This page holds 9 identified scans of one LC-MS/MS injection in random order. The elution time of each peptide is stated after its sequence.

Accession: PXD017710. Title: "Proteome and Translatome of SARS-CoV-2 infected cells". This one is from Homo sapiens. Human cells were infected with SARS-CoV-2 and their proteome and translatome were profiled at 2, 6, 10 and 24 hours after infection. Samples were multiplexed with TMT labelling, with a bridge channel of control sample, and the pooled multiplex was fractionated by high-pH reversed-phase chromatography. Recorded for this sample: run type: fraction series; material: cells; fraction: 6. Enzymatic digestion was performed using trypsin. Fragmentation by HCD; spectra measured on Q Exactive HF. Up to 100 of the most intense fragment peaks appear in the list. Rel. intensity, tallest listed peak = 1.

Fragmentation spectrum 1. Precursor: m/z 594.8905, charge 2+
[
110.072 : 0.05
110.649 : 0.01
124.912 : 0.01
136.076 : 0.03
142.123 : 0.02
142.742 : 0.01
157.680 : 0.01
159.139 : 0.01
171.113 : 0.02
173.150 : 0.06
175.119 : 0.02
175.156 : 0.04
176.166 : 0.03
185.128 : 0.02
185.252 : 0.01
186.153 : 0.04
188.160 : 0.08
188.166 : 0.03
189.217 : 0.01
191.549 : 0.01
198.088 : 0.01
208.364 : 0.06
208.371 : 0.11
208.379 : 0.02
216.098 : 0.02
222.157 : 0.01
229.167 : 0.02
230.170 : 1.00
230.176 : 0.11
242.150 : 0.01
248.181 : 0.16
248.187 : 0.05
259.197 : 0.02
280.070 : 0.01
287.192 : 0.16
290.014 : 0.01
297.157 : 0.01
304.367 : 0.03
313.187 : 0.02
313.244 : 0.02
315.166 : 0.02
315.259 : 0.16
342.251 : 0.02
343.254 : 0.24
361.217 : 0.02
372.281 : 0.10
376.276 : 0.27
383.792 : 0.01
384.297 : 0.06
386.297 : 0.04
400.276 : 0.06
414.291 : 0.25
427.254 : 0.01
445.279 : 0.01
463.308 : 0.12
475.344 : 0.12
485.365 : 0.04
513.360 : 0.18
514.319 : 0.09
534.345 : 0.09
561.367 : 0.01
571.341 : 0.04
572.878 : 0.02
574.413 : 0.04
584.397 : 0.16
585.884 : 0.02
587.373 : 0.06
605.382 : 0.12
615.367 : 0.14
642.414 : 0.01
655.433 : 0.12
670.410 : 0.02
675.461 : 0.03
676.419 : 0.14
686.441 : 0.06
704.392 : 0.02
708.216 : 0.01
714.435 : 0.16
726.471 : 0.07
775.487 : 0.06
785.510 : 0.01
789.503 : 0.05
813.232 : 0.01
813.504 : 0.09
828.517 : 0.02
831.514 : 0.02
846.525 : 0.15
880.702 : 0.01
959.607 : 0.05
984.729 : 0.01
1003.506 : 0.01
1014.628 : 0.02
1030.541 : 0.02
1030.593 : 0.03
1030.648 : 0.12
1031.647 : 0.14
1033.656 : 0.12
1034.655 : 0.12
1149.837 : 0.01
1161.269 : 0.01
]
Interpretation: [+229.1629]-IAVAAASK[+229.1629] (90%)
Assignments: whole tag (230.170), internal AVA (242.150), internal AVAA (313.187), a1 (315.259), b1 (343.254), y1 (376.276), a2 (386.297), b2 (414.291), y2 (463.308), a3 (485.365), b3 (513.360), y3 (534.345), b4 (584.397), precursor-H2O^2 (585.884), y4-H2O (587.373), y4 (605.382), b5 (655.433), y5 (676.419), b6 (726.471), y6 (775.487), a7 (785.510), b7 (813.504), y7-H2O (828.517), y7 (846.525)
Likely co-fragmented peptide: [+229.1629]-GINTVVK[+229.1629] [z=2] - b2 (400.276), y2 (475.344), b3 (514.319), y3 (574.413), b4 (615.367), y4 (675.461), b5 (714.435), y5 (789.503)
tR = 47.1 min

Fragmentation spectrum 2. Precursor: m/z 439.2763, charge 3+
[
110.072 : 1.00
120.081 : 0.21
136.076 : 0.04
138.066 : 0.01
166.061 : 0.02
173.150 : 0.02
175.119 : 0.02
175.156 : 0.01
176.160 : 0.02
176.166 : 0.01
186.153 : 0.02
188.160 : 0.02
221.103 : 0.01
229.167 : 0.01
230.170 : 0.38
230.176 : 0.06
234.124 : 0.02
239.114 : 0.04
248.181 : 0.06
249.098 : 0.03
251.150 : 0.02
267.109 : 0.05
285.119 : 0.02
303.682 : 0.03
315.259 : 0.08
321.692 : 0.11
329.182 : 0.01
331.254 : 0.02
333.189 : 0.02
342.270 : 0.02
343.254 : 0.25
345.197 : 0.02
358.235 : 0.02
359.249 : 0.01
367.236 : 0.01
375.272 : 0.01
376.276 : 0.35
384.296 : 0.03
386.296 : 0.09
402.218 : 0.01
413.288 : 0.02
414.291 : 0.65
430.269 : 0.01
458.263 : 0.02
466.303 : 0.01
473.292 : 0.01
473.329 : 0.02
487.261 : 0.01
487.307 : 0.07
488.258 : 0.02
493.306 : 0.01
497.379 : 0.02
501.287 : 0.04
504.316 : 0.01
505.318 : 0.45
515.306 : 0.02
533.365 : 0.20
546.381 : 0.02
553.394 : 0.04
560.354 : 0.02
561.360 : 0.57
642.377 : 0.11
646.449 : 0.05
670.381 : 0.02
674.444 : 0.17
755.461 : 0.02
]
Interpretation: [+229.1629]-LAFLHEK[+229.1629] (99%)
Assignments: immonium H (110.072), immonium F (120.081), whole tag (230.170), internal HE-CO (239.114), internal HE-H2O (249.098), internal LH (251.150), internal HE (267.109), a1 (315.259), y3^2 (321.692), b1 (343.254), y1-NH3 (359.249), y1 (376.276), a2 (386.296), b2 (414.291), y2-H2O (487.307), y2 (505.318), a3 (533.365), b3 (561.360), y3 (642.377), a4 (646.449), b4 (674.444), y4 (755.461)
tR = 65.6 min

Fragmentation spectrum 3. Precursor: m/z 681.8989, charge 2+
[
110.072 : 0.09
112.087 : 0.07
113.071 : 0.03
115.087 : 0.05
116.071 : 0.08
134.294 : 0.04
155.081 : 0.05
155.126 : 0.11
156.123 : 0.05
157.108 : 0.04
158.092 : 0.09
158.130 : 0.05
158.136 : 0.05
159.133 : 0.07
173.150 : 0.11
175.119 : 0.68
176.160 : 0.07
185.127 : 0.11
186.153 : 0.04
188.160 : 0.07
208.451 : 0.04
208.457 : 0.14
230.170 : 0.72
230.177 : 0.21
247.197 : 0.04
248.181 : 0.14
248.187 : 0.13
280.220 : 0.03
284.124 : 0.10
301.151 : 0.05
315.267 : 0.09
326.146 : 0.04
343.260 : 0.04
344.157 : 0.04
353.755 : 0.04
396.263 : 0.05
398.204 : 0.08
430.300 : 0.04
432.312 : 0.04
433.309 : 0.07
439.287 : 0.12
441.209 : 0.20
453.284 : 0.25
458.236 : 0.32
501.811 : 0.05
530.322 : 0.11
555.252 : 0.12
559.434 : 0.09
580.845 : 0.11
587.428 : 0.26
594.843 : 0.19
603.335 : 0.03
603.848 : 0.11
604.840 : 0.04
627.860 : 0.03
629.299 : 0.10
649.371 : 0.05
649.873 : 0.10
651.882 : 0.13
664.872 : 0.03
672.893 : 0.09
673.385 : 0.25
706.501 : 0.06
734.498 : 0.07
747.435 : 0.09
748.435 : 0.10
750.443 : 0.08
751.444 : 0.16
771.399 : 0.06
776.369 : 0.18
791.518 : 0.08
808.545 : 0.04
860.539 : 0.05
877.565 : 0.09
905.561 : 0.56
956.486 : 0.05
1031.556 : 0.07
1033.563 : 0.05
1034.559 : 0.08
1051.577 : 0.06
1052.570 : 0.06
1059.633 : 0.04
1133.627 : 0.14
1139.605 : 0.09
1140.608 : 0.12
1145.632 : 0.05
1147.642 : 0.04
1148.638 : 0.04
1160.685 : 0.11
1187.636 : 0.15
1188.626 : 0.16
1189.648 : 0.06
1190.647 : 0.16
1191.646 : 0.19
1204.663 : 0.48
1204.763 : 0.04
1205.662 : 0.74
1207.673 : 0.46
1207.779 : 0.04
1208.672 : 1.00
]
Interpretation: [+229.1629]-K[+229.1629]FGNPGER (99%)
Assignments: immonium R-NH3 (112.087), y1-H2O (157.108), y1-NH3 (158.092), y1 (175.119), whole tag (230.170), internal PGE (284.124), internal GNPG (326.146), y3-NH3 (344.157), y4-NH3 (441.209), b4^2 (453.284), y4 (458.236), b5^2 (501.811), b6^2 (530.322), y5-NH3 (555.252), a1 (559.434), b1 (587.428), b7^2 (594.843), y6 (629.299), precursor-H2O^2 (672.893), precursor-NH3^2 (673.385), a2 (706.501), b2 (734.498), y7 (776.369), b3 (791.518), a4 (877.565), b4 (905.561), b6 (1059.633)
tR = 19.2 min

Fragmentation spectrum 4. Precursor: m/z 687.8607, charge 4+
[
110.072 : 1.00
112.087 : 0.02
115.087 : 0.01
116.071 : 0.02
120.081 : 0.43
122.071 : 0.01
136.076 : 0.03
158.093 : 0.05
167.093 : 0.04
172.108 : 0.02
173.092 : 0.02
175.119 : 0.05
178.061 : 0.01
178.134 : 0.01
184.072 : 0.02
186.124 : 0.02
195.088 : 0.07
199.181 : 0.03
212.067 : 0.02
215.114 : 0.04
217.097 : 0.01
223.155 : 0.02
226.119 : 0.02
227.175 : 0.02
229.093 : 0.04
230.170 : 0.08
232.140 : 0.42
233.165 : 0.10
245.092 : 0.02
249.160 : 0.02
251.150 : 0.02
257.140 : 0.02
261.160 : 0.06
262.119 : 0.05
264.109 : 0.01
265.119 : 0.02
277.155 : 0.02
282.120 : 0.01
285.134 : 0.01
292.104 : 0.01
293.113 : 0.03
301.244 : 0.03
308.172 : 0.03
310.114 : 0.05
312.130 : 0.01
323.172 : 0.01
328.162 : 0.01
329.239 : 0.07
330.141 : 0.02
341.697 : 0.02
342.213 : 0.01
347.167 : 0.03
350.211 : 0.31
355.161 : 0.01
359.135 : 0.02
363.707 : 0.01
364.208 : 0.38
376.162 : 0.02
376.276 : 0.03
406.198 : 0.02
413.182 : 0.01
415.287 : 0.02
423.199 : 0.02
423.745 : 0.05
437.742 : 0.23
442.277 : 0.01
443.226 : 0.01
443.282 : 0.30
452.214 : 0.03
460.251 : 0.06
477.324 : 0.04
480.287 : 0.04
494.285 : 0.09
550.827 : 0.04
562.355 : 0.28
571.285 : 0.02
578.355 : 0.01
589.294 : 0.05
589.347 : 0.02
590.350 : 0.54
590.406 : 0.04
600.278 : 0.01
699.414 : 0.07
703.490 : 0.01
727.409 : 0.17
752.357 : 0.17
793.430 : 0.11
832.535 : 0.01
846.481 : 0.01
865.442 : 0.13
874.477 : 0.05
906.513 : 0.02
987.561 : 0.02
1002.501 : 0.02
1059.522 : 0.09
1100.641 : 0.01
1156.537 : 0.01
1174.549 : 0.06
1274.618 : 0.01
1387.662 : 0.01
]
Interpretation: [+229.1629]-VNFHFILFNNVDGHLYELDGR (99%)
Assignments: immonium H (110.072), immonium R-NH3 (112.087), immonium F (120.081), immonium Y (136.076), y1-NH3 (158.093), internal GH-CO (167.093), y1 (175.119), internal GH (195.088), internal IL-CO (199.181), y2-NH3 (215.114), internal HL-CO (223.155), internal IL (227.175), internal NN (229.093), whole tag (230.170), y2 (232.140), internal FI-CO (233.165), internal LY-CO (249.160), internal HL (251.150), internal FH-CO (257.140), internal FI (261.160), internal NF (262.119), internal YE-CO (265.119), internal LY (277.155), internal FH (285.134), internal YE (293.113), a1 (301.244), internal GHL (308.172), internal DGH (310.114), internal NNV (328.162), b1 (329.239), y3-NH3 (330.141), y3 (347.167), b4^2 (364.208), internal FNN (376.162), internal LYE (406.198), a2 (415.287), internal DGHL (423.199), b5^2 (437.742), y4-NH3 (443.226), b2 (443.282), y4 (460.251), b6^2 (494.285), b7^2 (550.827), a3 (562.355), y5-H2O (571.285), y5 (589.294), b3 (590.350), a4 (699.414), b4 (727.409), y6 (752.357), a5 (846.481), y7 (865.442), b5 (874.477), b6 (987.561), y8 (1002.501), y9 (1059.522), b7 (1100.641), y10-H2O (1156.537), y10 (1174.549), y12 (1387.662)
tR = 125.6 min

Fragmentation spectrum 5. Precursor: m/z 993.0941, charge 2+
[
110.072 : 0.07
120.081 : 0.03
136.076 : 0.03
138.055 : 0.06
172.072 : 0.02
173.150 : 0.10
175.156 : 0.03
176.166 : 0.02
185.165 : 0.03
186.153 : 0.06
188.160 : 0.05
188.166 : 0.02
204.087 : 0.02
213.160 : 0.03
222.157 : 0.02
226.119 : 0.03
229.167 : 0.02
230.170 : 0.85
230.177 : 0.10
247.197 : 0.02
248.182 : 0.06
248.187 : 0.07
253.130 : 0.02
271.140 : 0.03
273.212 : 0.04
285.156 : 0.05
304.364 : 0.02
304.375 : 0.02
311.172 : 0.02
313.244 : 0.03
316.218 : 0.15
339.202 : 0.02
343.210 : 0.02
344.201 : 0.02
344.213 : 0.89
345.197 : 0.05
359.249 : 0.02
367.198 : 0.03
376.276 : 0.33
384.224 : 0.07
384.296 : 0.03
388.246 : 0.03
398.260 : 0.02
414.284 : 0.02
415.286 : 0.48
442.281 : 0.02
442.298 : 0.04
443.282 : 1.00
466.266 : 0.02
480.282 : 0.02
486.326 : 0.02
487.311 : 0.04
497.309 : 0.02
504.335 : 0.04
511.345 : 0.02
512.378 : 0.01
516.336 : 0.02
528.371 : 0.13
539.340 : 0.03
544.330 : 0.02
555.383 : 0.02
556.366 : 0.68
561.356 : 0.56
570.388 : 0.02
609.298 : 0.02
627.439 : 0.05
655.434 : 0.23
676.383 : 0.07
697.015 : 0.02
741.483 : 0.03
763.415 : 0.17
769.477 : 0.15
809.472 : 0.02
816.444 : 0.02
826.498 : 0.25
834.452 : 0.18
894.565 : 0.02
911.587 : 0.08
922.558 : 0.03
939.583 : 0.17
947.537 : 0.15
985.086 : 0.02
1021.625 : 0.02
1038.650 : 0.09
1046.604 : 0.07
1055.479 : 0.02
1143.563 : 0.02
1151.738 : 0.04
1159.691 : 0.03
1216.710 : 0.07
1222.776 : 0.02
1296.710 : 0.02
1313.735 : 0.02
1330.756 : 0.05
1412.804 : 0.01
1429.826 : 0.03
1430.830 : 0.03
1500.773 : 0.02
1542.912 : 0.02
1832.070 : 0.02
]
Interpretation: [+229.1629]-NVIVNGLVLASDGQK[+229.1629] (99%)
Assignments: internal NG (172.072), internal VI-CO (185.165), internal VI (213.160), whole tag (230.170), internal VNG (271.140), internal NGL (285.156), a1 (316.218), b1 (344.213), y1-NH3 (359.249), y1 (376.276), internal IVNG (384.224), a2 (415.286), b2 (443.282), y2-H2O (486.326), y2-NH3 (487.311), y2 (504.335), a3 (528.371), b3-NH3 (539.340), y3-NH3 (544.330), b3 (556.366), y3 (561.356), a4 (627.439), b4 (655.434), y4 (676.383), a5 (741.483), y5 (763.415), b5 (769.477), b6-NH3 (809.472), y6-H2O (816.444), b6 (826.498), y6 (834.452), a7 (911.587), b7-NH3 (922.558), b7 (939.583), y7 (947.537), b8-NH3 (1021.625), b8 (1038.650), y8 (1046.604), b9 (1151.738), y9 (1159.691), y10 (1216.710), b10 (1222.776), y11-NH3 (1313.735), y11 (1330.756), y12-NH3 (1412.804), y12 (1429.826), y12 13C (1430.830), y13 (1542.912)
tR = 103.7 min

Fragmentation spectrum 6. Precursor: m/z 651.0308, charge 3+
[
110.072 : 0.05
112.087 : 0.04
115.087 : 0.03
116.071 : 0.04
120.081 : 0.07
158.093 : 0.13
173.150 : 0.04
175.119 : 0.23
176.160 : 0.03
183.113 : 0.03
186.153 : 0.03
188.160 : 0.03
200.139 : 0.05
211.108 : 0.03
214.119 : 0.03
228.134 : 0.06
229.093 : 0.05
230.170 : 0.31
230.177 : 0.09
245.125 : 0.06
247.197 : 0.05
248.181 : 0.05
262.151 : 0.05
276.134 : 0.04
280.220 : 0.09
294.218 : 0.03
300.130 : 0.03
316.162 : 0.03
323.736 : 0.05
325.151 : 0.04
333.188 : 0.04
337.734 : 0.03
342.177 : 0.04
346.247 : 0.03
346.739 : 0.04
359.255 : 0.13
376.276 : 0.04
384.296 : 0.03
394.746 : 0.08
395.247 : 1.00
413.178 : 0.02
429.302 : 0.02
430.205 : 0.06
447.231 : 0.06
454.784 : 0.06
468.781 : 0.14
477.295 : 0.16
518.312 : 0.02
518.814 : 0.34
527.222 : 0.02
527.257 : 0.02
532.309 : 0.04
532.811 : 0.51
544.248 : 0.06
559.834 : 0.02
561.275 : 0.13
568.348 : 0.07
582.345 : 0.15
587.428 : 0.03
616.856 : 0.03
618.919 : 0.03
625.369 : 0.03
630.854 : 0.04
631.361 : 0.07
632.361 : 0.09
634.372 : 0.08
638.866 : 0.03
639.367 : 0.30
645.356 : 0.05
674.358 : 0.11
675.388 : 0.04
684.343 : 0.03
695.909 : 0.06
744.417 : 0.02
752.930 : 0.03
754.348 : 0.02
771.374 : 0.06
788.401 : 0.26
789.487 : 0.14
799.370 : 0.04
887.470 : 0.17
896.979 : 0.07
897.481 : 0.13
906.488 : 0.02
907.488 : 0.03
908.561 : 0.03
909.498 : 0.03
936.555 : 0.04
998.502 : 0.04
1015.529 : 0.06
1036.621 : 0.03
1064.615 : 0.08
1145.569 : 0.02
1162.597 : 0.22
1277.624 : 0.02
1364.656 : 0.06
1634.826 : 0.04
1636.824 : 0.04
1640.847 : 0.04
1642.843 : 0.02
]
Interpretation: [+229.1629]-K[+229.1629]SDFQVNLNNASR (99%)
Assignments: immonium R-NH3 (112.087), immonium F (120.081), y1-NH3 (158.093), y1 (175.119), internal QV-CO (200.139), internal VN (214.119), internal QV (228.134), internal NN (229.093), whole tag (230.170), y2-NH3 (245.125), y2 (262.151), internal FQ (276.134), b1^2 (294.218), internal NNA (300.130), y3-NH3 (316.162), y3 (333.188), b2^2 (337.734), internal QVN (342.177), b3^2 (395.247), y4-NH3 (430.205), y4 (447.231), b4^2 (468.781), b5^2 (532.811), y5-NH3 (544.248), y5 (561.275), b6^2 (582.345), b1 (587.428), b7-NH3^2 (630.854), b7^2 (639.367), precursor-NH3^3 (645.356), y6 (674.358), b8^2 (695.909), b9-NH3^2 (744.417), b9^2 (752.930), y7-NH3 (771.374), y7 (788.401), b3 (789.487), y8 (887.470), a4 (908.561), b4 (936.555), y9-NH3 (998.502), y9 (1015.529), a5 (1036.621), b5 (1064.615), y10-NH3 (1145.569), y10 (1162.597), y11 (1277.624), y12 (1364.656)
tR = 50.1 min

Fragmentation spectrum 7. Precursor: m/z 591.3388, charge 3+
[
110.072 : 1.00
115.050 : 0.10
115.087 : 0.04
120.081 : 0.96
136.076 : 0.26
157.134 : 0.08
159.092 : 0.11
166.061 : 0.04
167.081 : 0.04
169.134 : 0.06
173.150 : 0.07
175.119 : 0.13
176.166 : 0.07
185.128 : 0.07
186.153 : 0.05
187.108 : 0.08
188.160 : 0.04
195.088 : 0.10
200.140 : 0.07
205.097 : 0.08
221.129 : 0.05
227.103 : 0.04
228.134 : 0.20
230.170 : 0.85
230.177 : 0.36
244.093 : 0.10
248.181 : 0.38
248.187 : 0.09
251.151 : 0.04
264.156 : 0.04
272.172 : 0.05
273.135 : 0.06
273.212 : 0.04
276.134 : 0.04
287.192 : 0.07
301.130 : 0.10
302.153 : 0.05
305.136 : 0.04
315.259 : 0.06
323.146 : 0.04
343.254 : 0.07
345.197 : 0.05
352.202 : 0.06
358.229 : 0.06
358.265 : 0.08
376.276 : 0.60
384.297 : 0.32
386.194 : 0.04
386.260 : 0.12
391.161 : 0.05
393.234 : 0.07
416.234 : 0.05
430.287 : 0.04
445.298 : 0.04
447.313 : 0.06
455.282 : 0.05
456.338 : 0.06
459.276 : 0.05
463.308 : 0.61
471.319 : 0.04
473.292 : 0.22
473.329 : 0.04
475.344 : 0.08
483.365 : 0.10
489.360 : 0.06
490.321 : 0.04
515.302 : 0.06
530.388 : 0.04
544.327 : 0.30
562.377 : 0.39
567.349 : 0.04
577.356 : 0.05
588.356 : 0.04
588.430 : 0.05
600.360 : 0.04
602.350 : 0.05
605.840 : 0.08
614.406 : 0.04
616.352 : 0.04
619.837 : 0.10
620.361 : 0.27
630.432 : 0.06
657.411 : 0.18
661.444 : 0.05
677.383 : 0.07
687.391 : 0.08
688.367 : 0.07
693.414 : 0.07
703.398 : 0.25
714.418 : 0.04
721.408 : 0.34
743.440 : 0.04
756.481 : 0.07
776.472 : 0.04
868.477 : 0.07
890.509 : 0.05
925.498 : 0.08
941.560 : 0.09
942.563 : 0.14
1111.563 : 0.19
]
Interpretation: [+229.1629]-GVSFTFGADVVSK[+229.1629] (99%)
Assignments: immonium F (120.081), whole tag (230.170), internal GAD (244.093), internal FGA (276.134), b1 (287.192), a2 (358.265), y1 (376.276), b2 (386.260), internal FGAD (391.161), a3 (445.298), b3-H2O (455.282), y2 (463.308), b3 (473.292), y3 (562.377), b4-H2O (602.350), b4 (620.361), y4 (661.444), a5 (693.414), b5-H2O (703.398), b5 (721.408), y5 (776.472), b6 (868.477), b7 (925.498), b9 (1111.563)
tR = 103.0 min

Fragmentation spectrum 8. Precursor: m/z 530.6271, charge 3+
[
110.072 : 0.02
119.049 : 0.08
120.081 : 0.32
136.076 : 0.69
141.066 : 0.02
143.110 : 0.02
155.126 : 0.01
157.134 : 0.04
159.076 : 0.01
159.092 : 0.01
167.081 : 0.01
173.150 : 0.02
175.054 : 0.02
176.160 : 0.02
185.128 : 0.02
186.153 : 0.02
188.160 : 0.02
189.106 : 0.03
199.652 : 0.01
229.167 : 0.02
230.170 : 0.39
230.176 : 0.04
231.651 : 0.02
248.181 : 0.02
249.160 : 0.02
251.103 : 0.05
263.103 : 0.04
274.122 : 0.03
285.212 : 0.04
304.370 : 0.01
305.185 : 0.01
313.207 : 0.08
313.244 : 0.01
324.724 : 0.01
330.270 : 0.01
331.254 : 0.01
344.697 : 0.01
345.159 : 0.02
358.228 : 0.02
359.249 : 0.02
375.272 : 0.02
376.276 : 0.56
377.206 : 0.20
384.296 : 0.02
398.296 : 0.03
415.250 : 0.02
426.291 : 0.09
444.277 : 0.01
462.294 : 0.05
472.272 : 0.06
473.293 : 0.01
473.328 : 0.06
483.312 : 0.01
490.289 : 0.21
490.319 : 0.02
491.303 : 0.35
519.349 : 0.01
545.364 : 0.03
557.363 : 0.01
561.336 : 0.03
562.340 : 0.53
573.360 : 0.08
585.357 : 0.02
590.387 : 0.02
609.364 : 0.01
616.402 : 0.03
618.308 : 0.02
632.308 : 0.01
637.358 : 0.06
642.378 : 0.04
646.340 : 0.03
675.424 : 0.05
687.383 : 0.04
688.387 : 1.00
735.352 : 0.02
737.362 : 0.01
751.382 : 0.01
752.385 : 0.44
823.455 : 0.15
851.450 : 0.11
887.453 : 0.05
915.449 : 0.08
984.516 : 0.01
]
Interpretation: [+229.1629]-M[+15.9949]LFDYLADK[+229.1629] (99%)
Assignments: immonium F (120.081), immonium Y (136.076), internal LA-CO (157.134), internal LA (185.128), whole tag (230.170), internal FD (263.103), y1-NH3 (359.249), y1 (376.276), b1 (377.206), b2-CH4SO (426.291), a2 (462.294), y2-H2O (473.293), b2 (490.289), y2 (491.303), y3 (562.340), b3-CH4SO (573.360), a3 (609.364), b3 (637.358), y4 (675.424), b4-CH4SO (688.387), b4 (752.385), b5-CH4SO (851.450), a5 (887.453), b5 (915.449)
tR = 110.0 min

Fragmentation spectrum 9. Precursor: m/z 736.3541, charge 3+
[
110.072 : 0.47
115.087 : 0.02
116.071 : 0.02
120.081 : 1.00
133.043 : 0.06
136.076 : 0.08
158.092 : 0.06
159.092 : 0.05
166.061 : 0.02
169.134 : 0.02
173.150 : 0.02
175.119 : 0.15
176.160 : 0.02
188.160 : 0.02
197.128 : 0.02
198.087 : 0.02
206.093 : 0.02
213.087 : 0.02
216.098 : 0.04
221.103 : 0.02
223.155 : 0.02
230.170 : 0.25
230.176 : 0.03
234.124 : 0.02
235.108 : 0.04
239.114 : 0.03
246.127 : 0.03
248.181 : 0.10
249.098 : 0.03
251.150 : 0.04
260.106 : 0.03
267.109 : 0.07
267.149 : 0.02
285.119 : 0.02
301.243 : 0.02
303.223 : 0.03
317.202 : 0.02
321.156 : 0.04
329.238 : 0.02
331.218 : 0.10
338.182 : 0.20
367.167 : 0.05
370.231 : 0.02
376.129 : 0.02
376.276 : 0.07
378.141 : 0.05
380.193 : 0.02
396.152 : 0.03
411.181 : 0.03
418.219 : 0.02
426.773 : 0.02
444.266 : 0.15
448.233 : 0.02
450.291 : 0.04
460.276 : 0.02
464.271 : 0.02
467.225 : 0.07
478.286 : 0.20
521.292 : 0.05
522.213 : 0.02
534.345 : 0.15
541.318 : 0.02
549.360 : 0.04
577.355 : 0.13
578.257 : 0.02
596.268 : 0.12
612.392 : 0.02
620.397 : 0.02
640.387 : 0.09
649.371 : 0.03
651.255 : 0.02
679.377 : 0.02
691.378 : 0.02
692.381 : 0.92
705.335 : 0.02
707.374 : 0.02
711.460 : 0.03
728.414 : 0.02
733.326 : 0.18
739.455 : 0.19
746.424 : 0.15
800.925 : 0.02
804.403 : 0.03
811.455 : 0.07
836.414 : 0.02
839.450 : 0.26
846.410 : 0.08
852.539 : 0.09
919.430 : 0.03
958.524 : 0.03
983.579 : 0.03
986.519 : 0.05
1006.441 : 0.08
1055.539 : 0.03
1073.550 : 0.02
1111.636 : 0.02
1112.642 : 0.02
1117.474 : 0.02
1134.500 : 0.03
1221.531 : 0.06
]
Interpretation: [+229.1629]-TFVDFFSQC[+57.0215]LHEEYR (99%)
Assignments: immonium H (110.072), immonium F (120.081), immonium C(cam) (133.043), immonium Y (136.076), y1-NH3 (158.092), y1 (175.119), internal SQ-H2O (198.087), internal SQ (216.098), internal LH-CO (223.155), whole tag (230.170), internal FS (235.108), internal HE-CO (239.114), internal HE-H2O (249.098), internal LH (251.150), internal HE (267.109), a1 (303.223), y2-NH3 (321.156), b1 (331.218), y2 (338.182), y5^2 (367.167), internal SQC[+57.0215] (376.129), internal HEE-H2O (378.141), internal LHE (380.193), internal HEE (396.152), internal C[+57.0215]LH (411.181), a2 (450.291), b2-H2O (460.276), y3 (467.225), b2 (478.286), a3 (549.360), b3 (577.355), y4-H2O (578.257), y4 (596.268), b4 (692.381), y5 (733.326), a5 (811.455), b5 (839.450), y6 (846.410), a6 (958.524), b6 (986.519), y7 (1006.441), b7-H2O (1055.539), b7 (1073.550), y8-NH3 (1117.474), y8 (1134.500), y9 (1221.531)
tR = 122.0 min